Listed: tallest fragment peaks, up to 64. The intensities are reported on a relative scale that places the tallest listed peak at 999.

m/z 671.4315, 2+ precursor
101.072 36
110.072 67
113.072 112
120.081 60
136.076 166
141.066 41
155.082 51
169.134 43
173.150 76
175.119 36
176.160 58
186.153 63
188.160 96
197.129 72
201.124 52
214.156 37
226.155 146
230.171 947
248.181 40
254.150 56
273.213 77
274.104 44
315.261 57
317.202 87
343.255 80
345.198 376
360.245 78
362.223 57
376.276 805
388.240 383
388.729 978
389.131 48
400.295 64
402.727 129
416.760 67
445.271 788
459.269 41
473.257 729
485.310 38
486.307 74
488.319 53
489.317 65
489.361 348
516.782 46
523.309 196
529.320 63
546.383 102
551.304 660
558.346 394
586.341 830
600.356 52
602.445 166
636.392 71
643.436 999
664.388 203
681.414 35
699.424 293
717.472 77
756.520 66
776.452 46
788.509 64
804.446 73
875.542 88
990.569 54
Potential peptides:
1. [TMT6plex]-DQLIPGLK[TMT6plex] - near certain
Calculated monoisotopic mass: 1340.8433 Da
Precursor mass error: +3.8 ppm
Intensity explained: 50%
Bond coverage: 7 of 7
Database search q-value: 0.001
From protein: Pterin-4-alpha-carbinolamine dehydratase 2 (Pcbd2, Q9CZL5)
Residues whose order the peaks leave open: none
What each peak is: imm. Q at 101.072; internal PG at 155.082; intact tag at 230.171; a1+ at 317.202; b1+ at 345.198; y1+ at 376.276; b2+ at 473.257; y2+ at 489.361; y3+ at 546.383; a3+ at 558.346; b3+ at 586.341; y4+ at 643.436; b4-H2O+ at 681.414; b4+ at 699.424; y5+ at 756.520

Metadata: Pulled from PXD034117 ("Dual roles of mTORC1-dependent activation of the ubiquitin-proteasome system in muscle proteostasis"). Sample: Mus musculus. Sample details: material: skeletal muscle. The peptides come from proteins digested with trypsin. Data were collected on Q Exactive HF.